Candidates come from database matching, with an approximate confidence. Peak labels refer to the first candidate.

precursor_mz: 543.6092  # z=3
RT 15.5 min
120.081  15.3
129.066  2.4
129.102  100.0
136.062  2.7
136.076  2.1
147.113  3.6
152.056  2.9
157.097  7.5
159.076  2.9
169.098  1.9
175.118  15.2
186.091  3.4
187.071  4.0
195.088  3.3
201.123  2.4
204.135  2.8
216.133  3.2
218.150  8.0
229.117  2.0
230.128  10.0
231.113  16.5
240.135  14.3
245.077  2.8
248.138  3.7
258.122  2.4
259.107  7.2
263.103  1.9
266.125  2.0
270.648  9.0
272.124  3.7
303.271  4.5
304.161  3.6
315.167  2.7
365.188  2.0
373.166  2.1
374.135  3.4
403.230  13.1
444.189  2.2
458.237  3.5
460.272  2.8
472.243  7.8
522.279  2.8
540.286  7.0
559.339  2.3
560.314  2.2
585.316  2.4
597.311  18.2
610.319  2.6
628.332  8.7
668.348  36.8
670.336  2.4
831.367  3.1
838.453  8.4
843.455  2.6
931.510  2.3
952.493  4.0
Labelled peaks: 668.348: y6 | 597.311: y5 | 120.081: Imm-F | 175.118: y1 | 403.230: y3 | 270.648: y4 2+ | 838.453: y8 | 259.107: b2-NH3 | 540.286: y4 | 952.493: y9 | 248.138: a2 | 304.161: y2 | 374.135: b3-NH3 | 831.367: b8-NH3 | 522.279: y4-H2O | 258.122: b2-H2O | 444.189: b4-H2O | 266.125: int(AGH)
What it could be:
1) QFDASKNGIAGHVER 0.99
Bonds covered: 8 of 14 | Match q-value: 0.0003 | Precursor neutral mass: 1627.806 Da

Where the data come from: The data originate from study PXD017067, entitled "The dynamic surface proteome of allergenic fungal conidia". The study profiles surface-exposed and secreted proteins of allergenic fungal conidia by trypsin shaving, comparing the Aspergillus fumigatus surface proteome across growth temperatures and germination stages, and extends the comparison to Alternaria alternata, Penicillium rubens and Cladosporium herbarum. Experimental condition: organism: Alternaria alternata; material: resting conidia. The proteins were cleaved with trypsin. MS used: Q Exactive.